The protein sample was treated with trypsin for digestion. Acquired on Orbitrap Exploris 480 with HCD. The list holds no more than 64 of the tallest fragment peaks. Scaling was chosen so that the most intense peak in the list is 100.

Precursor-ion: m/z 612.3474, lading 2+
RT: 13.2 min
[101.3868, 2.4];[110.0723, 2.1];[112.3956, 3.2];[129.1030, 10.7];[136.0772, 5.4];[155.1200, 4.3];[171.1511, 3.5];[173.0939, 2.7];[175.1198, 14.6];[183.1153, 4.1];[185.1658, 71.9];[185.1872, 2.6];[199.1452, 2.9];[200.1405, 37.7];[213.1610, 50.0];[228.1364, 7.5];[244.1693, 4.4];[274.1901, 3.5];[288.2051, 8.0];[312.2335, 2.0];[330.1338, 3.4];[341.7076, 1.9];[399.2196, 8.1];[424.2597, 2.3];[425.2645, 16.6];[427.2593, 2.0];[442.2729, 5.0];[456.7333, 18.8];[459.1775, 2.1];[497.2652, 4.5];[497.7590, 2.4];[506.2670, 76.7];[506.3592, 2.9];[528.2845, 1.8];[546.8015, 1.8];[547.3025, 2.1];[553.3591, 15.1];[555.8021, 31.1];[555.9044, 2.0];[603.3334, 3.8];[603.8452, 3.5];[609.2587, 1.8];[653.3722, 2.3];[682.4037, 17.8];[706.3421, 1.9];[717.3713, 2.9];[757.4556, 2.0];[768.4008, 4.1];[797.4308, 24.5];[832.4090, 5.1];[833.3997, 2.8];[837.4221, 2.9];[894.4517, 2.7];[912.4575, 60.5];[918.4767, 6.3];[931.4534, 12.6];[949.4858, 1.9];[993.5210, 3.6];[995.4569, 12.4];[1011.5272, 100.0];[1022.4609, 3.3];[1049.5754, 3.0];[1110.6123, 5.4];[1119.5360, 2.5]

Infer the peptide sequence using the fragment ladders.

The precursor is at m/z 612.3474, its charge is 2+, and its neutral mass is 1222.680 Da.

Here is the y series, read from the C-terminus and starting from water plus a proton (19.018):
y1 175.1198: +156.1020 = R
y2 288.2051: +113.0853 = L/I
y3 425.2645: +137.0594 = H
y4 553.3591: +128.0946 = K
y5 682.4037: +129.0446 = E
y6 797.4308: +115.0271 = D
y7 912.4575: +115.0267 = D
y8 1011.5272: +99.0697 = V
Beyond the last y ion, up to the whole peptide (MH+): 212.16 = a gap that fits L/I + V (order open)

b series, N-terminal end first, starting from the mass of a proton (1.007):
b2 213.1610: +212.1537 = a gap that fits L/I + V (order open)
b3 312.2335: +99.0725 = V
b4 427.2593: +115.0258 = D
b ion 1049.5754: +622.3161 = an unread stretch
Last b ion to MH+ minus water: 156.10 = R

Partial sequence: {212.1537}VDDEKHLR. I and L are not distinguished.

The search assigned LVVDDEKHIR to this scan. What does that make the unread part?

212.1537 = LV (calculated 212.152)
Whole peptide: calculated 1222.667 Da, measured 1222.680.

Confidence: confident
What each peak is: 110.0723 -> immonium H, 171.1511 -> int(VV-CO), 175.1198 -> y1, 185.1658 -> a2, 199.1452 -> int(VV), 213.1610 -> b2, 288.2051 -> y2, 312.2335 -> b3, 330.1338 -> int(VDD), 341.7076 -> y5(2+), 399.2196 -> y6(2+), 425.2645 -> y3, 427.2593 -> b4, 456.7333 -> y7(2+), 459.1775 -> int(VDDE), 497.2652 -> y8-H2O(2+), 497.7590 -> y8-NH3(2+), 506.2670 -> y8(2+), 546.8015 -> y9-H2O(2+), 547.3025 -> y9-H2O(2+) M+1, 553.3591 -> y4, 555.8021 -> y9(2+), 603.3334 -> precursor-H2O(2+), 682.4037 -> y5, 797.4308 -> y6, 894.4517 -> y7-H2O, 912.4575 -> y7, 918.4767 -> b8-H2O, 993.5210 -> y8-H2O, 1011.5272 -> y8, 1049.5754 -> b9